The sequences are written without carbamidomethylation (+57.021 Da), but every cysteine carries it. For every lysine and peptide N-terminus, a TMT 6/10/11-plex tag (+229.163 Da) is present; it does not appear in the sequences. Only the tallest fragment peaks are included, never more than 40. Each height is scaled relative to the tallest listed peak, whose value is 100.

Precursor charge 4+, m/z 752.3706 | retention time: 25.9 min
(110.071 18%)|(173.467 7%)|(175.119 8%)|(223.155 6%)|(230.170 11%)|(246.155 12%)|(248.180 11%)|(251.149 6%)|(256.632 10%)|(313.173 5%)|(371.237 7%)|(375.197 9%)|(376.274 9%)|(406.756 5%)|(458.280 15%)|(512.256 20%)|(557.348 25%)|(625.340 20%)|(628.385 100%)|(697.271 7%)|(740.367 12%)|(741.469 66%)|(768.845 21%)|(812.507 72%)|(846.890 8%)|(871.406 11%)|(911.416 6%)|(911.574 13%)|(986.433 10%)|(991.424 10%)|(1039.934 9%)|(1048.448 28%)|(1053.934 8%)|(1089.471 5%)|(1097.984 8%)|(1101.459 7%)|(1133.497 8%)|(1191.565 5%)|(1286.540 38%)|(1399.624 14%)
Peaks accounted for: y1 +R 175.119; y2 +A 246.155; y3 +E 375.197; y4 +H 512.256; y4++ 256.632; y5 +I 625.340; y5++ 313.173; y6 +D 740.367; y7 +M 871.406; y8 +D 986.433; y9 +D 1101.459; y11 +GQ 1286.540; y12 +I 1399.624; y13++ +H 768.845; y15++ +GV 846.890; y16++ +E 911.416; y17++ +C 991.424; y18++ +N 1048.448; y19++ +V 1097.984; y20++ +A 1133.497; b2 +ID 458.280; b3 +V 557.348; b4 +A 628.385; b5 +L 741.469; b6 +A 812.507; b7 +V 911.574; b20++ 1191.565; y18-NH3++ 1039.934; y19-NH3++ 1089.471; internal HI-CO 223.155; internal HI 251.149; Imm-H 110.071; whole tag 230.170
Proposed peptides:
- IDVALAVNCEGVHIGQDDMDIHEAR	0.99
Monoisotopic mass: 3005.4538 Da
Mass error: -0.2 ppm
Backbone bonds with an ion: 21 of 24
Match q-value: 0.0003
Precursor neutral mass: 3005.453 Da

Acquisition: The origin of the sample is Thermochaetoides thermophila. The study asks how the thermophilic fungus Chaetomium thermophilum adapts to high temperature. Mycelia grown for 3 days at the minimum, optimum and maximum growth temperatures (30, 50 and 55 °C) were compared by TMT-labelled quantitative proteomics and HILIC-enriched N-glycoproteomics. Conditions of this sample: strain: CGMCC 3.17990; material: mycelium; medium: CCM medium; time: 3 days growth; temperature: 30, 50 and 55 °C mixed in one TMT set; fraction: 7. The protease used was trypsin. Acquired on Q Exactive Plus with HCD.